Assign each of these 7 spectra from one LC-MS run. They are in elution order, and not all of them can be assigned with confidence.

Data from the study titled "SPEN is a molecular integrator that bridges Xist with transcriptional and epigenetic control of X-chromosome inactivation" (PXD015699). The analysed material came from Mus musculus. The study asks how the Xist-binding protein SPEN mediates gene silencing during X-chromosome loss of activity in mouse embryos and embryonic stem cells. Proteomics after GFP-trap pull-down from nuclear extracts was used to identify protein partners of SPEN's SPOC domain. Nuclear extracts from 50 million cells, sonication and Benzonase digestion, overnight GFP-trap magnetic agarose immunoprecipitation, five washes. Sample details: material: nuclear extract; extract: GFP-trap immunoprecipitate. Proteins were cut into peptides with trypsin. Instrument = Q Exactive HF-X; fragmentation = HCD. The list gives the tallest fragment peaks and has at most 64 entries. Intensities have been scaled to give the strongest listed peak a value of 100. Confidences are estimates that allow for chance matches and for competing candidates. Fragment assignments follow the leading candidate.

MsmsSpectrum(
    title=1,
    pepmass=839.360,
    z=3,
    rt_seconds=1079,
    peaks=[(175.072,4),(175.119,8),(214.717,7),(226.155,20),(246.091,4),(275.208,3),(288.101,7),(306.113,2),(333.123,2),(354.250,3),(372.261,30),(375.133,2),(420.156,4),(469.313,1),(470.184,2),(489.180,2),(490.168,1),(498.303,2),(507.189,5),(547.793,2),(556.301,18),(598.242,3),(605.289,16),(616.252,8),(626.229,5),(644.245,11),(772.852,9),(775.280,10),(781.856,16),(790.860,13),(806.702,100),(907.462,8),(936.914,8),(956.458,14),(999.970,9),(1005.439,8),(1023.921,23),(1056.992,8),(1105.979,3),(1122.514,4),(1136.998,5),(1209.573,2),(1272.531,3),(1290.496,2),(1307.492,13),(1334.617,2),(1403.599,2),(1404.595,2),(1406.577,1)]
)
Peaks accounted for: 275.208 is y2 +KK | 372.261 is y3 +P | 1209.573 is y10 | 605.289 is y10++ | 936.914 is y16++ | 1005.439 is y17++ +H | 1105.979 is y19++ +NS | 175.072 is b2 +SS | 306.113 is b3 +M | 420.156 is b4 +N | 507.189 is b5 +S | 644.245 is b6 +H | 775.280 is b7 +M | 1307.492 is b12 | 354.250 is y3-H2O | 498.303 is y5-H3PO4 | 556.301 is y10-H3PO4++ | 956.458 is y17-H3PO4++ | 999.970 is y18-H3PO4++ | 1056.992 is y19-H3PO4++ | 1122.514 is y20-H3PO4++ | 288.101 is b3-H2O | 489.180 is b5-H2O | 490.168 is b5-NH3 | 626.229 is b6-H2O | 1290.496 is b12-NH3 | 1023.921 is b19-H3PO4++ | 616.252 is a6 | 806.702 is p-H3PO4+++ | 226.155 is internal PK | 246.091 is internal MN | 333.123 is internal SMN | 470.184 is internal MNSH
Best candidate: SSMNSHMTQSTDNRQQSGS(ph)PKK
Chance of being right: 85%
Modifications: phosphorylation on S19
Taxon: Mus musculus
Measured neutral mass: 2515.058 Da
Order not fixed by the main ion series: T8-D12, N13-S19

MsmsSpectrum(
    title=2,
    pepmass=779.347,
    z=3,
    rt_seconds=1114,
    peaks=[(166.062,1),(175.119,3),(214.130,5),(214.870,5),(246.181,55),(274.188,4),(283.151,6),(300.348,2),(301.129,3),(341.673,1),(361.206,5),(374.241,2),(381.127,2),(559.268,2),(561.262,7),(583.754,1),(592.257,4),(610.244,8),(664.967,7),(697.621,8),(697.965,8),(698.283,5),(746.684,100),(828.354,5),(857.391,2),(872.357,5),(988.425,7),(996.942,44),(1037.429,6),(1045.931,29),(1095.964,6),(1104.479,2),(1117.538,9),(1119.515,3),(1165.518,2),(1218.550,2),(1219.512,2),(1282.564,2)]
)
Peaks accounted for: 246.181 is y2 +VK | 361.206 is y3 +D | 1117.538 is y11 | 559.268 is y11++ | 857.391 is y16++ | 214.130 is b2 +RG | 381.127 is b3 +S(ph) | 1219.512 is b10 | 610.244 is b10++ | 988.425 is b18++ | 1045.931 is b19++ +D | 283.151 is b3-H3PO4 | 828.354 is b8-H3PO4 | 561.262 is b10-H3PO4++ | 1218.550 is b11-H3PO4 | 996.942 is b19-H3PO4++ | 1037.429 is b19-NH3++ | 746.684 is p-H3PO4+++
Best candidate: RGS(ph)QNSSEHRPPASSTSEDVK
Chance of being right: 85%
Modifications: phosphorylation on S3
Measured neutral mass: 2335.019 Da
Order not fixed by the main ion series: R1-G2, Q4-N5, S6-R10, P11-E18, V20-K21

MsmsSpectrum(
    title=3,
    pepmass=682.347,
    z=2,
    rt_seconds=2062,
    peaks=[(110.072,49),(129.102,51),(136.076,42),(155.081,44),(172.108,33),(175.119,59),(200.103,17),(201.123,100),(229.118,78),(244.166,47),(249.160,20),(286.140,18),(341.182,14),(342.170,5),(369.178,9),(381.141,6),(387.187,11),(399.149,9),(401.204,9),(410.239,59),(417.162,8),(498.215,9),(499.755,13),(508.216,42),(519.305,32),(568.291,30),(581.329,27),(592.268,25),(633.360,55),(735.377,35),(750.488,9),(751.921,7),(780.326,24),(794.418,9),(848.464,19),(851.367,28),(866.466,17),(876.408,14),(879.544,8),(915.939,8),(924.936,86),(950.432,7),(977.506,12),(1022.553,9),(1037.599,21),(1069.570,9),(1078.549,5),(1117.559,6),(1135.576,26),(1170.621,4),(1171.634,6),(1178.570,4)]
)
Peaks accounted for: 244.166 is y2 +PK | 508.216 is y4 +PS(ph) | 735.377 is y6 +VK | 848.464 is y7 +I | 977.506 is y8 +E | 1078.549 is y9 +T | 1135.576 is y10 +G | 568.291 is y10++ | 229.118 is b2 +VE | 286.140 is b3 +G | 387.187 is b4 +T | 129.102 is y1-H2O | 410.239 is y4-H3PO4 | 750.488 is y7-H3PO4 | 1037.599 is y10-H3PO4 | 1117.559 is y10-H2O | 519.305 is y10-H3PO4++ | 369.178 is b4-H2O | 498.215 is b5-H2O | 1022.553 is b10-H3PO4 | 201.123 is a2 | 633.360 is p-H3PO4++ | 401.204 is internal GTEI | 417.162 is internal EGTE
Best candidate: VEGTEIVKPS(ph)PK
Chance of being right: 98%
Modifications: phosphorylation on S10
Taxon: Mus musculus
Measured neutral mass: 1362.679 Da
Order not fixed by the main ion series: V1-E2, V7-K8, P9-S10, P11-K12

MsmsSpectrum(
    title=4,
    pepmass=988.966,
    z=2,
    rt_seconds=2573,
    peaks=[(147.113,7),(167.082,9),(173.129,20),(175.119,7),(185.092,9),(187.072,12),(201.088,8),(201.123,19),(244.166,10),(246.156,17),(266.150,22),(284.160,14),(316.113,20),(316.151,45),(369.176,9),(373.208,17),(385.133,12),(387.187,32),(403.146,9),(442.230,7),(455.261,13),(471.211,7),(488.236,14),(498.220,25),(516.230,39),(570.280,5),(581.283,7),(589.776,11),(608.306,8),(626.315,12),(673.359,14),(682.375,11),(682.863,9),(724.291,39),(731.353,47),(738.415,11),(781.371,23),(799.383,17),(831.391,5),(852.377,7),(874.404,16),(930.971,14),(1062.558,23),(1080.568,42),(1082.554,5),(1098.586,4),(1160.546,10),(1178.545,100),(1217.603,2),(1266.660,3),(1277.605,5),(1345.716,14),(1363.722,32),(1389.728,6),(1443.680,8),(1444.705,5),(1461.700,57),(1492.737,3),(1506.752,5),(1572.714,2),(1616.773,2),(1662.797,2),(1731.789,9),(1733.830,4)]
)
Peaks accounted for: 147.113 is y1 +K | 373.208 is y3 +PE | 724.291 is y6 +PSS(ph) | 1178.545 is y11 | 589.776 is y11++ | 1277.605 is y12 +V | 1461.700 is y14 +PS | 731.353 is y14++ | 831.391 is y16++ +AE | 201.123 is b2 +SL | 316.151 is b3 +D | 387.187 is b4 +A | 516.230 is b5 +E | 799.383 is b8 +PSV | 442.230 is y4-H3PO4 | 626.315 is y6-H3PO4 | 1080.568 is y11-H3PO4 | 1266.660 is y13-H3PO4 | 1363.722 is y14-H3PO4 | 1443.680 is y14-H2O | 369.176 is b4-H2O | 498.220 is b5-H2O | 781.371 is b8-H2O | 1506.752 is b16-H3PO4 | 173.129 is a2 | 488.236 is a5 | 167.082 is internal PS-H2O | 185.092 is internal PS | 187.072 is internal DA | 201.088 is internal AE | 266.150 is internal PSV-H2O | 284.160 is internal PSV | 316.113 is internal DAE | 455.261 is internal PSAAK
Best candidate: SLDAEPSVPSAAKPSS(ph)PEK
Chance of being right: 90%
Close rivals: SLDAEPSVPSAAKPS(ph)SPEK, 10%
Same sequence; the site is what is uncertain.
Modifications: phosphorylation on S16
Taxon: Mus musculus
Measured neutral mass: 1975.917 Da
Order not fixed by the main ion series: S1-L2, P6-S7, P9-K13, P14-S16, P17-E18

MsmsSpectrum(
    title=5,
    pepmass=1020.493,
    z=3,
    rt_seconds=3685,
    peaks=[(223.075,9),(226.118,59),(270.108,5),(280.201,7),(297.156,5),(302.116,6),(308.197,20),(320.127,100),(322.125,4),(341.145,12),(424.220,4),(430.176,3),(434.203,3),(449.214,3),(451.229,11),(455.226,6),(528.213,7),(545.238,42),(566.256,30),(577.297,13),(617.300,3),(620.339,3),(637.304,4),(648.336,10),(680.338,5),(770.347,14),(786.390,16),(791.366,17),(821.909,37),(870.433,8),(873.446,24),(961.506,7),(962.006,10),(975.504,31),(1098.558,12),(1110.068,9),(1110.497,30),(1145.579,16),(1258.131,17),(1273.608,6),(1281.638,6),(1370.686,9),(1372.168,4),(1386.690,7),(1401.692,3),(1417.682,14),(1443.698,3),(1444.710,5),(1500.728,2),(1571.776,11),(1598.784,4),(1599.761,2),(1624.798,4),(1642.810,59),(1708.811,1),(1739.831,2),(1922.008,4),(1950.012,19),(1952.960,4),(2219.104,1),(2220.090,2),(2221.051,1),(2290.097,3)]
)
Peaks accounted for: 223.075 is y2 +TC | 320.127 is y3 +P | 545.238 is y5 +PQ | 770.347 is y7 +PQ | 1110.497 is y11 | 1417.682 is y14 +PPI | 1273.608 is b12 | 637.304 is b12++ | 1386.690 is b13 +L | 1443.698 is b14 +G | 1500.728 is b15 +G | 1571.776 is b16 +A | 786.390 is b16++ | 1642.810 is b17 +A | 821.909 is b17++ | 870.433 is b18++ +P | 1950.012 is b20 +PI | 975.504 is b20++ | 2219.104 is b23 +PGD | 1110.068 is b23++ | 1145.579 is b24++ +A | 1258.131 is b26++ +PQ | 1370.686 is b28++ +PQ | 302.116 is y3-H2O | 430.176 is y4-H2O | 528.213 is y5-NH3 | 1598.784 is y17-H2O | 1599.761 is y17-NH3 | 1624.798 is b17-H2O | 1922.008 is a20 | 226.118 is internal PQ | 270.108 is internal PGD | 297.156 is internal PAQ | 308.197 is internal PPI | 341.145 is internal PGDA | 424.220 is internal PQPT | 451.229 is internal PQPQ | 566.256 is internal PGDAPQ | 577.297 is internal PPIPGD | 2220.090 is b23 13C
Best candidate: TPAQLAGHMQTHLGGAAPPIPGDAPQPQPTC
Chance of being right: 90%
Modifications: none
Taxon: Mus musculus
Measured neutral mass: 3058.457 Da
Order not fixed by the main ion series: T1-H12, P19-I20, P21-D23, P25-Q26, P27-Q28, T30-C31

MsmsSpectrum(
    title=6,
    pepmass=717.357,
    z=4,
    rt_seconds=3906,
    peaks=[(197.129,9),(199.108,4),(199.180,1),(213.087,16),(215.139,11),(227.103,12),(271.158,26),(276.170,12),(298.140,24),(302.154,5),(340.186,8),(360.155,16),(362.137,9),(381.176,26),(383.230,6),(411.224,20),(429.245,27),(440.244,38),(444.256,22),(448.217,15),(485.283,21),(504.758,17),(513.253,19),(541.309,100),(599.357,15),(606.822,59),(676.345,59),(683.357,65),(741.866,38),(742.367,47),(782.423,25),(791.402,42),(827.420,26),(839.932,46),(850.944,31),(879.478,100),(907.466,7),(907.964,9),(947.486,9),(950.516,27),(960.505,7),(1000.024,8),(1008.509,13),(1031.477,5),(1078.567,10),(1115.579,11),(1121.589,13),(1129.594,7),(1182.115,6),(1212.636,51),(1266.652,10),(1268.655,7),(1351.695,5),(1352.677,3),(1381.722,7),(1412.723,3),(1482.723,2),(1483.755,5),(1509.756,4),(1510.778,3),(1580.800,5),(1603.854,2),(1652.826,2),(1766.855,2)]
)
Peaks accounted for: -
Best candidate: unidentified
Measured neutral mass: 2865.399 Da

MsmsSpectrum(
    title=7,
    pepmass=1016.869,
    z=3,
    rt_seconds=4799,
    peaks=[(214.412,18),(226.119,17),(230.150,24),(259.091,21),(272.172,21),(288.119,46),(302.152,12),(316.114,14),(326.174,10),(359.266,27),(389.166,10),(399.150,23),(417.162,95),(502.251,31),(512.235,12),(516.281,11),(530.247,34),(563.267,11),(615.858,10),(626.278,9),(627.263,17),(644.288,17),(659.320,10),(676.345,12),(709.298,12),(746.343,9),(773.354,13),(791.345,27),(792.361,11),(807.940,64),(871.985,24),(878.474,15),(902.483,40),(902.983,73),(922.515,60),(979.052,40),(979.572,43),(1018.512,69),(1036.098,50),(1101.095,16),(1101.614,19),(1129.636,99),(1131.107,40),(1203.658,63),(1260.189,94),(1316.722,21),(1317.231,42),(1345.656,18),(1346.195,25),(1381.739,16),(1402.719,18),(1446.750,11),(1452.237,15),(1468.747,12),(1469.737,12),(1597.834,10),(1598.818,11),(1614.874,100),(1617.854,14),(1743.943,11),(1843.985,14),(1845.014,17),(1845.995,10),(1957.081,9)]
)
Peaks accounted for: 359.266 is y3 +LVK | 871.985 is y16++ | 1843.985 is y17 +T | 922.515 is y17++ | 1957.081 is y18 +I | 979.052 is y18++ | 1101.095 is y20++ +ML | 1129.636 is y21++ +G | 1260.189 is y23++ +NF | 1316.722 is y24++ +I | 288.119 is b3 +TGE | 417.162 is b4 +E | 530.247 is b5 +I | 644.288 is b6 +N | 791.345 is b7 +F | 1345.656 is b25++ | 399.150 is b4-H2O | 512.235 is b5-H2O | 626.278 is b6-H2O | 627.263 is b6-NH3 | 773.354 is b7-H2O | 389.166 is a4 | 502.251 is a5 | 259.091 is internal EE | 302.152 is internal GML | 316.114 is internal GEE | 1317.231 is y24++ 13C
Best candidate: TGEEINFGMLITK(me)P(ox)ASEGATLRVEDLVK
Chance of being right: 40%
Measured neutral mass: 3047.585 Da